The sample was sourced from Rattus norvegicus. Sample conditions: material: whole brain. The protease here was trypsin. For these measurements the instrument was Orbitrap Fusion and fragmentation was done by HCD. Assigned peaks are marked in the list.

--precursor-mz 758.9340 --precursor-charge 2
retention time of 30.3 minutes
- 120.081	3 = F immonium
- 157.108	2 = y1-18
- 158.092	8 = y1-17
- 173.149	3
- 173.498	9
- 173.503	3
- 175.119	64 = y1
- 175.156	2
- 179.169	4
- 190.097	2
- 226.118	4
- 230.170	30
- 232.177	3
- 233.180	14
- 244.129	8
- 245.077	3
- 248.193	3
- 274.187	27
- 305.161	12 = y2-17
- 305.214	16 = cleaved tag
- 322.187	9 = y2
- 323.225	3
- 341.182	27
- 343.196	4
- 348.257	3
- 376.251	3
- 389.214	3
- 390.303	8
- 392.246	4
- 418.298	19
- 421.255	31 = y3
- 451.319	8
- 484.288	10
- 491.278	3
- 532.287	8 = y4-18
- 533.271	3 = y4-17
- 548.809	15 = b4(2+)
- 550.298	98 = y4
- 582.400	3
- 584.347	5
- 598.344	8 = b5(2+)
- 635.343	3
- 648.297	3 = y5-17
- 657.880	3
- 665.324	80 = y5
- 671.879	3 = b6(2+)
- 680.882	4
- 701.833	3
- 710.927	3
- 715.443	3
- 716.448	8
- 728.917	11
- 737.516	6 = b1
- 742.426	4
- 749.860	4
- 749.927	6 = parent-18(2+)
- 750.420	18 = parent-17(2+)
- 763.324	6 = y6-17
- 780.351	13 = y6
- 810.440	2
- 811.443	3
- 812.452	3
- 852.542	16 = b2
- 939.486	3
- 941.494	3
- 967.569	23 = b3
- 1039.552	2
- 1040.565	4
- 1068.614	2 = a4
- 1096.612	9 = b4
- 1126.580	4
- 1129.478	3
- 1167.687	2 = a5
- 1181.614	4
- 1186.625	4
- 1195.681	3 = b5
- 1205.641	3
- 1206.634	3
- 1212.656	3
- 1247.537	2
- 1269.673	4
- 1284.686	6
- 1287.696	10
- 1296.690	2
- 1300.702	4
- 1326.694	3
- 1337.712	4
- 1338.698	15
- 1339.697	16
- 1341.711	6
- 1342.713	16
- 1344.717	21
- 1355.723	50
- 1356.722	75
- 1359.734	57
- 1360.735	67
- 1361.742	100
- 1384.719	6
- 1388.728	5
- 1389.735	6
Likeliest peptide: [+304.2071]-K[+304.2071]DDEVFR, 99%
PTMs: a TMTpro tag on the N-terminus and a TMTpro tag on K1
Calculated monoisotopic mass: 1515.8542 Da
Bond coverage: 6 of 6
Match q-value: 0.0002
Protein match: Glutamate receptor ionotropic, delta-2 (Grid2, Q63226)
Organism: Rattus norvegicus
Order not shown by the fragments: none